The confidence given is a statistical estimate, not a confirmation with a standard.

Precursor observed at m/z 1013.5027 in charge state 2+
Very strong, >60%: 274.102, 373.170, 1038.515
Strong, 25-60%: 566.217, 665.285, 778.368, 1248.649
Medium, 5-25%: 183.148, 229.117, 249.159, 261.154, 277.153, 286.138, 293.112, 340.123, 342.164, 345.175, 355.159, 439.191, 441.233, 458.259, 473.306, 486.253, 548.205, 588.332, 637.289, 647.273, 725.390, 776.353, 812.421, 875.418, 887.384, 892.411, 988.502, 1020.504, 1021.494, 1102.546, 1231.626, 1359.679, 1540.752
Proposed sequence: SGEVIYEPIPESHDVLNK
Certainty: 99%
Mods: none | Chemical formula: C90H140N22O31 | Theoretical neutral mass: 2025.0055 Da | Precursor neutral mass: 2024.991 Da | Order not shown by the fragments: S1-E3, Y6-E7, P10-E11, V15-L16, N17-K18
What each peak is: 274.102 b3, 1038.515 y9, 373.170 b4, 1248.649 y11, 566.217 internal PESHD, 665.285 internal PESHDV, 345.175 a4, 812.421 y7, 875.418 b8, 1021.494 y9-NH3, 1540.752 y13, 229.117 internal EV, 486.253 b5, 725.390 y6, 293.112 internal YE, 1359.679 y12-H2O, 286.138 internal GEV, 988.502 b9, 355.159 b4-H2O, 458.259 a5, 249.159 internal IY-CO, 588.332 y5, 1020.504 y9-H2O, 261.154 y2, 1231.626 y11-NH3, 439.191 internal SHDV, 340.123 internal SHD, 473.306 y4, 277.153 internal IY

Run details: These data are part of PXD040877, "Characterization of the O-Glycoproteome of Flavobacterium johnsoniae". The sample was sourced from Flavobacterium johnsoniae UW101. The study characterises the O-glycoproteome of the gliding Bacteroidota bacterium Flavobacterium johnsoniae, identifying glycosylation sites and the major glycan structure. Cells were fractionated into membrane (cell envelope), soluble and culture fluid fractions. Each fraction was separated by SDS-PAGE into 12 bands and analysed. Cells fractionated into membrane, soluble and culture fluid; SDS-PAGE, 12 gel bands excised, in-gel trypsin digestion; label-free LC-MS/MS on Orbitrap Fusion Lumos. Sample details: strain: UW101; material: soluble fraction; extract: SDS-PAGE gel bands, trypsin digest. Protein digestion was performed with trypsin. For these measurements the instrument was Orbitrap Fusion Lumos.